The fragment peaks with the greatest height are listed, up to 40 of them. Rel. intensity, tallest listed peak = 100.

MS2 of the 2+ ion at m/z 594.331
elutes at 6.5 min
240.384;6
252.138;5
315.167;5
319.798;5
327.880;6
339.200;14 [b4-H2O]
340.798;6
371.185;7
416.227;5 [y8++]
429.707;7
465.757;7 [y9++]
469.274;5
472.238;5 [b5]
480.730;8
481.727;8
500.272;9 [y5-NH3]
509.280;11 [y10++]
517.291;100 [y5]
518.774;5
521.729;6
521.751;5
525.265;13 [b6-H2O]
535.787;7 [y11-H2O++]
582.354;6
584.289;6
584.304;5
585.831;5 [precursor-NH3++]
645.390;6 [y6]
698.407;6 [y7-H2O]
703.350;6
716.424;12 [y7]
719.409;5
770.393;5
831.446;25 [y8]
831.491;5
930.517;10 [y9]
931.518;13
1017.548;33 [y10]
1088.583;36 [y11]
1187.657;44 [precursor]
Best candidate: VASVDAKPTATK, confident
Modified residues: none
Formula: C51H90N14O18
Share of listed intensity explained: 72%
Bond coverage: 7 of 11
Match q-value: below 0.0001

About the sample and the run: Material from Bos taurus was analysed. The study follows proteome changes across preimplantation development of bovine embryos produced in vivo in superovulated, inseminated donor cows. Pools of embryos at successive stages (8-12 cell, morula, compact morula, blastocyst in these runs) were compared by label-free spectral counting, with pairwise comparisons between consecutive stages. Embryo pools lysed, reduced, alkylated and Trypsin/LysC digested with PreOmics iST kit; one embryo-equivalent (~300 ng) on Aurora C18 nanoLC column, 120 min gradient, timsTOF Pro DDA-PASEF; spectral counting quantification. The enzyme used for digestion was trypsin. The data come from timsTOF Pro.